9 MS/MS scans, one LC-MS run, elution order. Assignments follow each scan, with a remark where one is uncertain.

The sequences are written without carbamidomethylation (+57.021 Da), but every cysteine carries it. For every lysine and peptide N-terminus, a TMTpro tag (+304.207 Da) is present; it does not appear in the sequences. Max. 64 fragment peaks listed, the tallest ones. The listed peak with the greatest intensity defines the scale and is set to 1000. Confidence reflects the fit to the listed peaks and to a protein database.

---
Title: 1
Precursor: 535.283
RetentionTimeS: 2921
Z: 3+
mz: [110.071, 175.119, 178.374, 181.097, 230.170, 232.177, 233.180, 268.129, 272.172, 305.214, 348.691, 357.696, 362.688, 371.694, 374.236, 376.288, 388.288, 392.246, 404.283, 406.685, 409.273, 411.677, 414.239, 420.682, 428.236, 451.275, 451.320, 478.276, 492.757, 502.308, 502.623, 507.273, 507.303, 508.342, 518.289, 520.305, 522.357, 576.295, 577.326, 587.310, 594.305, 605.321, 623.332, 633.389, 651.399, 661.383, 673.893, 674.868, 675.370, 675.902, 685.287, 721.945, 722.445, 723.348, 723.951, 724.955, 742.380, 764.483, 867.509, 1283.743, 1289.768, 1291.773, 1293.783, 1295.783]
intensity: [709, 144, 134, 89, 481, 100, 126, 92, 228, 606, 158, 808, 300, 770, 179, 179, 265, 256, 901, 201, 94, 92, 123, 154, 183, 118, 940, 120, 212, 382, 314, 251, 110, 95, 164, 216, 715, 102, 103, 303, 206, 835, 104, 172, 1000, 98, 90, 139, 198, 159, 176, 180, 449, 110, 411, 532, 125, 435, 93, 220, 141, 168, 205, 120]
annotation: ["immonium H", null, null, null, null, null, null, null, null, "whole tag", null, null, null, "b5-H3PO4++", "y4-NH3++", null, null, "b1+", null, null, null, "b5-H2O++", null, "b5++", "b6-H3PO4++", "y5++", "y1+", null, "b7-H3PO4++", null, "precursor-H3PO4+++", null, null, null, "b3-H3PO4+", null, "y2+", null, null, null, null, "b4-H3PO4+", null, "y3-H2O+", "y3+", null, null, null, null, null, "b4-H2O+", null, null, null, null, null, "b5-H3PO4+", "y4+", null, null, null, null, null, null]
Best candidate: SS[Phospho]GSHLEAK
Probability correct: 85%
Alternatives: S[Phospho]SGSHLEAK (prob. 10%)
Positional isomers that this scan does not fully resolve.
Measured neutral mass: 1602.827 Da

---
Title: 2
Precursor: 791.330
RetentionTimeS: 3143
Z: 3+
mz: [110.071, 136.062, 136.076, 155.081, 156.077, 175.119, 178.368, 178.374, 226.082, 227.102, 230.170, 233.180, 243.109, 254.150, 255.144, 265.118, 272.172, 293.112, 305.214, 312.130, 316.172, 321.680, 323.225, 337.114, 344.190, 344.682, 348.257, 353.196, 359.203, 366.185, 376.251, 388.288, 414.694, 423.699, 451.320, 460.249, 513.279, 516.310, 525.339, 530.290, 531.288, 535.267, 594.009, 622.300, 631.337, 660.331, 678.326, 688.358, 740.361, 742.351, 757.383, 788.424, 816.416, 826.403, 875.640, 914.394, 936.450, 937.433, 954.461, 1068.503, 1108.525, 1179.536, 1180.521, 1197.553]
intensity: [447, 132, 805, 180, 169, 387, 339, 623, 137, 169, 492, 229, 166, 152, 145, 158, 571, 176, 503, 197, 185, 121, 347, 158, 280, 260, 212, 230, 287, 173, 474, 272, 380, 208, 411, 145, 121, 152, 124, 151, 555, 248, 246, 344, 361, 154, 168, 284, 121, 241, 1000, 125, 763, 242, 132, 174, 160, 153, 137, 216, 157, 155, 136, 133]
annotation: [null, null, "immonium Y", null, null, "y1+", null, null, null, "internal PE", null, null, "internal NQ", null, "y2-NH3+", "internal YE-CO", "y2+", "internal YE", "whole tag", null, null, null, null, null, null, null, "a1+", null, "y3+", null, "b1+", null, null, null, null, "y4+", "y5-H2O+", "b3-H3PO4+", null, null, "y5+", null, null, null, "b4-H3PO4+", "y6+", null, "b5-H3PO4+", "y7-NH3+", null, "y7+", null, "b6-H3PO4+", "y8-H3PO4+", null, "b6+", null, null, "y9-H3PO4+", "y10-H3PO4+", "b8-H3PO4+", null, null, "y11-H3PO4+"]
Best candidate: AAS[Phospho]DGQYENQS[Phospho]PEATSPR
Probability correct: 99%
Measured neutral mass: 2370.968 Da

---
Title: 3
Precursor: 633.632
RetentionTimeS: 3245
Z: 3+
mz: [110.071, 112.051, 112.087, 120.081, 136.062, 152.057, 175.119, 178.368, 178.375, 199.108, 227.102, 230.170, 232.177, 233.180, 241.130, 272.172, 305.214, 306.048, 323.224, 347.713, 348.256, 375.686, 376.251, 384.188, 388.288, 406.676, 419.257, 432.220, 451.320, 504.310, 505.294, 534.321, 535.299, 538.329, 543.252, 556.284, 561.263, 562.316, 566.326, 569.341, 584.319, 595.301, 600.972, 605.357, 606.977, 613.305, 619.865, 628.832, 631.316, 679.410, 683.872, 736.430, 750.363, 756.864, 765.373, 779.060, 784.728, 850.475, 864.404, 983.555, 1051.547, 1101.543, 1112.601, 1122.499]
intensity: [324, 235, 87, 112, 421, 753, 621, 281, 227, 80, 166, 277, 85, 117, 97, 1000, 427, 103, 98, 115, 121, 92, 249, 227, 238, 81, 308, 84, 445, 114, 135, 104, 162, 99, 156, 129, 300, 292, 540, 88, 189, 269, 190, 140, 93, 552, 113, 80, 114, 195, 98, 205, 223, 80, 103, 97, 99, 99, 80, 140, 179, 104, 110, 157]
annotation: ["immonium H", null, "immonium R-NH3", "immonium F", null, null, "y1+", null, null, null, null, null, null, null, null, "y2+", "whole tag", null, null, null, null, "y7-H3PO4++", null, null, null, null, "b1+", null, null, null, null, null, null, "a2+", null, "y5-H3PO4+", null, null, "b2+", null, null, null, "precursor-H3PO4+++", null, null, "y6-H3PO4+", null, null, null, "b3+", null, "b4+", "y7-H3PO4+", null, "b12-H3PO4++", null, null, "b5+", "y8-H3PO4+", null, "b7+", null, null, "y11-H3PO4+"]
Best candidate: NFIGNSNHGSQS[Phospho]PR
Probability correct: 90%
Alternatives: NFIGNSNHGS[Phospho]QSPR (prob. 5%)
Positional isomers that this scan does not fully resolve.
Measured neutral mass: 1897.874 Da

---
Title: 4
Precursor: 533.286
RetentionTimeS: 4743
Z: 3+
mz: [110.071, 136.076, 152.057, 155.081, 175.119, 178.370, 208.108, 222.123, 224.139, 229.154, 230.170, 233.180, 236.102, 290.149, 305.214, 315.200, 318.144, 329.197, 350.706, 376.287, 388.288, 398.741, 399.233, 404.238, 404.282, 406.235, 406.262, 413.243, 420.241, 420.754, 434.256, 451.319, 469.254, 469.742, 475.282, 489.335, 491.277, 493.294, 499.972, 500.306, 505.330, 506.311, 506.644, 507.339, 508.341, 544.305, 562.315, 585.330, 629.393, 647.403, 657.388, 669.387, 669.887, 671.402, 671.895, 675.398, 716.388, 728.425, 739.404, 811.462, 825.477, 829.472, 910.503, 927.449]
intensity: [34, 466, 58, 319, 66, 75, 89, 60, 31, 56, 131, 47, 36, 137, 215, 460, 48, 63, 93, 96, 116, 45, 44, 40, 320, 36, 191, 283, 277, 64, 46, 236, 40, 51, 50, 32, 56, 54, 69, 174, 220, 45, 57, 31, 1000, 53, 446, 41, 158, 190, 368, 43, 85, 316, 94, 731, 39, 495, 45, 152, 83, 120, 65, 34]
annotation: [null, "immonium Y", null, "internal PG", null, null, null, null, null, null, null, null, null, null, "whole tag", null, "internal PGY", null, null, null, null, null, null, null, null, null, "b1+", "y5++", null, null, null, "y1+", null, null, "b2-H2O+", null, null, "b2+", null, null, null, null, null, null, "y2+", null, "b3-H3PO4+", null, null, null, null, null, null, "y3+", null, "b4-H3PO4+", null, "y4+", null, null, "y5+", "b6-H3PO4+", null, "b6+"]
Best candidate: TSS[Phospho]LPGYGK
Probability correct: 95%
Measured neutral mass: 1596.836 Da

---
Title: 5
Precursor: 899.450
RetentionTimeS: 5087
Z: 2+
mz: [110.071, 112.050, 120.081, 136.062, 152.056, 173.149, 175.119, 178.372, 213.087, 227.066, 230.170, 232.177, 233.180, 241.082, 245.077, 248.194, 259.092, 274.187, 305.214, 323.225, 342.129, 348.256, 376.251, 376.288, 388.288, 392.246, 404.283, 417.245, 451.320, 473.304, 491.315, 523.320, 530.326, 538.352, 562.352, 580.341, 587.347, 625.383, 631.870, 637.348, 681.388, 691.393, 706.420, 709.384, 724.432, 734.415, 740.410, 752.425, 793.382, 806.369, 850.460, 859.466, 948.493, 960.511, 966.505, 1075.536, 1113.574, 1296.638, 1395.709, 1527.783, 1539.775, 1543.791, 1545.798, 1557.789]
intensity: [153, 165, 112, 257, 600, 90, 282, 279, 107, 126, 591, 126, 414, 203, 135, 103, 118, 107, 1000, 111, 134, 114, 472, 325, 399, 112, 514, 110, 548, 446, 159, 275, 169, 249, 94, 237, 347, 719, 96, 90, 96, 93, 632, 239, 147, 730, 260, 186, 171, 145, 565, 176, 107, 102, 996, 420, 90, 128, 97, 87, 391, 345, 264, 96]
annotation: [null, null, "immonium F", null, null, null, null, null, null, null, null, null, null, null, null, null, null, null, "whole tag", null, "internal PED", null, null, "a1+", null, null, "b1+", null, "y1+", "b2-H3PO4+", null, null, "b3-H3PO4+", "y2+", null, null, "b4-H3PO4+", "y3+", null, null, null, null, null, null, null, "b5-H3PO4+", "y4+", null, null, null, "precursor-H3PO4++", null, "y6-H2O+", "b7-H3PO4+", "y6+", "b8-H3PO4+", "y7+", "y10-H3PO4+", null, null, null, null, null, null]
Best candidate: VS[Phospho]GGFPEDSSK
Probability correct: 99%
Measured neutral mass: 1796.885 Da

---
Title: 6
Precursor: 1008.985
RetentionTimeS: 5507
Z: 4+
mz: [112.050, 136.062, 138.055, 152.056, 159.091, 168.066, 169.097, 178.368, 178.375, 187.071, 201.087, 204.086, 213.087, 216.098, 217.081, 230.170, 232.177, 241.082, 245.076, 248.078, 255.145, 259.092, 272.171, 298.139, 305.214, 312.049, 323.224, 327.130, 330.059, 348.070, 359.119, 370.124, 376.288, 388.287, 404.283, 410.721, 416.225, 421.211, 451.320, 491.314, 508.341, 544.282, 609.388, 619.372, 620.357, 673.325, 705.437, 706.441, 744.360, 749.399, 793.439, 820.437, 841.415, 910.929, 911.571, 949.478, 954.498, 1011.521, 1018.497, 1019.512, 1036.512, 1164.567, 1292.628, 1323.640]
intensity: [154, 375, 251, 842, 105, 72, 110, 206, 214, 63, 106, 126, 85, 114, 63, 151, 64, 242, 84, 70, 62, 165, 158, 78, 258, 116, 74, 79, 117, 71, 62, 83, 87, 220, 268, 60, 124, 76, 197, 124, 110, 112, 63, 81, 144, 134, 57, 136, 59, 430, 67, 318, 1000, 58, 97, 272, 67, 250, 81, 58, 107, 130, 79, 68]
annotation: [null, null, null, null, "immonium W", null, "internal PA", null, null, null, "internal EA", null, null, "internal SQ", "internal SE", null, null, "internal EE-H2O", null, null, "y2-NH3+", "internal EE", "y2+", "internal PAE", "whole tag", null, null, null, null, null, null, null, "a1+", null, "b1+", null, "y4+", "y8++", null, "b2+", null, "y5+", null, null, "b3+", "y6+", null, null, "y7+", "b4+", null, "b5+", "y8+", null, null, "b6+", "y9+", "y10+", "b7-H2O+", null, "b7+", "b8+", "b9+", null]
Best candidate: VSEEAESQQWDTS[Phospho]KGDQVSQNGLPAEQGSPR
Probability correct: 45%
Alternatives: VSEEAESQQWDTSKGDQVS[Phospho]QNGLPAEQGSPR (prob. 30%); VSEEAESQQWDT[Phospho]SKGDQVSQNGLPAEQGSPR (prob. 25%)
Positional isomers that this scan does not fully resolve.
Measured neutral mass: 4031.911 Da

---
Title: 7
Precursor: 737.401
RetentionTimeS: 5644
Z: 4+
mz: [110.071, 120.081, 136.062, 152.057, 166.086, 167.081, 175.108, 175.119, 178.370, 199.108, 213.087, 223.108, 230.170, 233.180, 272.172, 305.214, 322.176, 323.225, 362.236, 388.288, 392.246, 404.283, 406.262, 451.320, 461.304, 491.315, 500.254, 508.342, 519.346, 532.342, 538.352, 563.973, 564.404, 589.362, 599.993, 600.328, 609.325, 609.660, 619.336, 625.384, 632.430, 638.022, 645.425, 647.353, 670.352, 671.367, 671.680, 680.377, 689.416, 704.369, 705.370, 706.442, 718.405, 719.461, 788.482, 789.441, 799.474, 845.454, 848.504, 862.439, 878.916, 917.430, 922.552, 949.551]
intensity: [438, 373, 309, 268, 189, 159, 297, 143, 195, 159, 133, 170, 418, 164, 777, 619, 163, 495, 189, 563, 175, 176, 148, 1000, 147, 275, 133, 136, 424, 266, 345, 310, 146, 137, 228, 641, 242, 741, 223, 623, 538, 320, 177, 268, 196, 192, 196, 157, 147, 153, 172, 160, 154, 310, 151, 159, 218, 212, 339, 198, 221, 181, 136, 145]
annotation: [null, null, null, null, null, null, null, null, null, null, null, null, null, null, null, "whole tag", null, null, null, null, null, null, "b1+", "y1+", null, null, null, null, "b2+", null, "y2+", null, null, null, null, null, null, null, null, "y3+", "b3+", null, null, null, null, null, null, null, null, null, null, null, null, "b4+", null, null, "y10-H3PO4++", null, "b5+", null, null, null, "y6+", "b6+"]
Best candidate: TLLSETSSQSSKS[Phospho]PSLSSK
Probability correct: 50%
Alternatives: TLLSETSSQSS[Phospho]KSPSLSSK (prob. 25%); TLLSETSSQS[Phospho]SKSPSLSSK (prob. 15%)
Positional isomers that this scan does not fully resolve.
Measured neutral mass: 2945.575 Da

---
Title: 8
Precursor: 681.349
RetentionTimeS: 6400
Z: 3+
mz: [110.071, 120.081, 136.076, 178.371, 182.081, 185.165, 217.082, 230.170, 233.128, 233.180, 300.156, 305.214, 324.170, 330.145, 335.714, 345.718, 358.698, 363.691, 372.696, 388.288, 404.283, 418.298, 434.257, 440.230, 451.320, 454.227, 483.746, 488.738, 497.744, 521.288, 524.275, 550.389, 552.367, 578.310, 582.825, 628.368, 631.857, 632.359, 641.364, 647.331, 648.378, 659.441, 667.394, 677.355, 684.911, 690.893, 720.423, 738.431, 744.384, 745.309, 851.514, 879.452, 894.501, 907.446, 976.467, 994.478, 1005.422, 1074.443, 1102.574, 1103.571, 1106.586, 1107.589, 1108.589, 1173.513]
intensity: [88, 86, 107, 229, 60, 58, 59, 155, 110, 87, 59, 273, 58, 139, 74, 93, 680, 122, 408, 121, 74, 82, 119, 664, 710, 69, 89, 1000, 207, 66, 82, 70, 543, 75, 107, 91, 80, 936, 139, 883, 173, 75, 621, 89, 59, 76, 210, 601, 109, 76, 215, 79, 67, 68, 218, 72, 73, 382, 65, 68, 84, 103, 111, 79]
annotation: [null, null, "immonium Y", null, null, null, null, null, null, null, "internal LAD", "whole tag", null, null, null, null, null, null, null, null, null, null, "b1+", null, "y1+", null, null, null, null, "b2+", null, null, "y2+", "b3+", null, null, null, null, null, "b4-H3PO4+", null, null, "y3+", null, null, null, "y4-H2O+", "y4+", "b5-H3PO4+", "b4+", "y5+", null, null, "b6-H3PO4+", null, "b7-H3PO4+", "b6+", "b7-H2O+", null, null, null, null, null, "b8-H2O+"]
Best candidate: ESGS[Phospho]PYSVLADTK
Probability correct: 99%
Measured neutral mass: 2041.025 Da

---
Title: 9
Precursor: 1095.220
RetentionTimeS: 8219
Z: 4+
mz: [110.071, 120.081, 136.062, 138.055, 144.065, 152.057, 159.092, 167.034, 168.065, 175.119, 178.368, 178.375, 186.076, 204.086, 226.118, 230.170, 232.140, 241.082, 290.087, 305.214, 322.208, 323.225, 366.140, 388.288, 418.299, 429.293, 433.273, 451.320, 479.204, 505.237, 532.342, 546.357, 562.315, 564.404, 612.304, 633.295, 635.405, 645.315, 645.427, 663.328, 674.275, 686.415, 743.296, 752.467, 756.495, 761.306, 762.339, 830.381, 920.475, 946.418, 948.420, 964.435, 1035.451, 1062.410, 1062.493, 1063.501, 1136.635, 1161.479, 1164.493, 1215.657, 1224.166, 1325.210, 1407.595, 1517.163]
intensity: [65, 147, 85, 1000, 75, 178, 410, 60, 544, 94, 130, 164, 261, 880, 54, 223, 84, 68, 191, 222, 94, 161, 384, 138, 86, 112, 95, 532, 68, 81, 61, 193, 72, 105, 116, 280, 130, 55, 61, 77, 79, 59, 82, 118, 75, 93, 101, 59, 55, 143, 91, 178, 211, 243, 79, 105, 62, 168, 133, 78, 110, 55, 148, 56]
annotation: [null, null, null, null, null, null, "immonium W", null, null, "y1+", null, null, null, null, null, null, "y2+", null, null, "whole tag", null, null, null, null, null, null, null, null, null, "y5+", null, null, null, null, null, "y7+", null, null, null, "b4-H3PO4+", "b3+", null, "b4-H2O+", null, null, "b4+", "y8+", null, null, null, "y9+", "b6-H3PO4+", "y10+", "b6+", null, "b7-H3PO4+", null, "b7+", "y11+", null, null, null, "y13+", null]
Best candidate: SS[Phospho]DSWDVWGSGSASNNKNSNSDGWESWEGASGEGR
Probability correct: 55%
Alternatives: S[Phospho]SDSWDVWGSGSASNNKNSNSDGWESWEGASGEGR (prob. 35%)
Positional isomers that this scan does not fully resolve.
Measured neutral mass: 4376.851 Da

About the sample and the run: This sample is of Mus musculus origin. Conditions of this sample: material: pancreas tissue; extract: phosphopeptide enrichment (Fe-NTA). The digestion used trypsin. Instrument: Orbitrap Fusion Lumos; fragmentation: HCD.